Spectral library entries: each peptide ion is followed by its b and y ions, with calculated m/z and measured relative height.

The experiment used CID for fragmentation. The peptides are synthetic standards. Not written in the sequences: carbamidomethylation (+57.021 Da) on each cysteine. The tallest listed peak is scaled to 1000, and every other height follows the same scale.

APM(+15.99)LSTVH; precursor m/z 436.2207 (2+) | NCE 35
156.077; 130 y1+ / 169.097; 50 b2+ / 255.145; 20 y2+ / 316.133; 20 b3+ / 352.176; 250 y6++ / 356.193; 60 y3+
400.702; 1000 y7++ / 429.217; 110 b4+ / 443.225; 90 y4+ / 516.249; 20 b5+ / 556.309; 150 y5+ / 617.296; 10 b6+
703.344; 220 y6+ / 716.365; 40 b7+

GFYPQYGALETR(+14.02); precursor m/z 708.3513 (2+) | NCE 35
290.182; 20 y2+ / 368.160; 60 b3+ / 419.225; 30 y3+ / 524.775; 1000 y9++ / 532.309; 40 y4+ / 593.272; 20 b5+
603.346; 20 y5+ / 606.306; 340 y10++ / 660.367; 110 y6+ / 679.841; 20 y11++ / 756.335; 80 b6+ / 813.357; 10 b7+
823.431; 80 y7+ / 884.394; 30 b8+ / 951.489; 20 y8+ / 997.478; 30 b9+ / 1048.542; 370 y9+ / 1126.520; 20 b10+
1211.605; 10 y10+

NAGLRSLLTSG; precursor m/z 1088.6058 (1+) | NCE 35
356.193; 90 b4+ / 490.287; 20 y5+ / 512.294; 960 b5+ / 577.319; 30 y6+ / 599.326; 350 b6+ / 712.410; 340 b7+
733.420; 260 y7+ / 825.494; 480 b8+ / 846.504; 340 y8+ / 903.526; 1000 y9+ / 926.542; 320 b9+ / 974.563; 740 y10+
1013.574; 990 b10+

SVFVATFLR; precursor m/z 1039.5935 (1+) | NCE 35
334.176; 727 b3+ / 433.245; 909 b4+ / 435.271; 545 y3+ / 504.282; 455 b5+ / 536.319; 606 y4+ / 605.329; 333 b6+
607.356; 636 y5+ / 706.425; 1000 y6+ / 752.398; 273 b7+ / 853.493; 636 y7+ / 865.482; 515 b8+ / 952.561; 151 y8+

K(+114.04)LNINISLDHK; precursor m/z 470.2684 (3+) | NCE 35
147.113; 40 y1+ / 200.103; 60 y3++ / 256.645; 40 y4++ / 284.172; 110 y2+ / 292.182; 20 b4++ / 300.161; 220 y5++
349.203; 240 b5++ / 356.229; 220 b2+ / 399.199; 170 y3+ / 405.745; 200 b6++ / 413.725; 150 y7++ / 449.261; 170 b7++
470.272; 20 b3+ / 512.283; 330 y4+ / 527.288; 230 y9++ / 563.317; 80 b9++ / 583.356; 250 b4+ / 583.830; 220 y10++
599.315; 1000 y5+ / 631.846; 140 b10++ / 697.399; 560 b5+ / 712.399; 200 y6+ / 810.483; 70 b6+ / 826.442; 40 y7+
897.515; 40 b7+ / 1053.569; 20 y9+

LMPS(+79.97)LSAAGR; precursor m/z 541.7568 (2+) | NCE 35
245.132; 30 b2+ / 371.168; 70 y7++ / 419.695; 1000 y8++ / 461.247; 20 y5+ / 485.215; 20 y9++ / 741.329; 20 y7+
838.382; 130 y8+

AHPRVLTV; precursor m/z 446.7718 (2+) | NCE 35
209.103; 560 b2+ / 219.134; 30 y2+ / 337.708; 40 b6++ / 388.232; 110 b7++ / 411.253; 40 y7++ / 674.410; 50 b6+
684.440; 1000 y6+ / 775.457; 10 b7+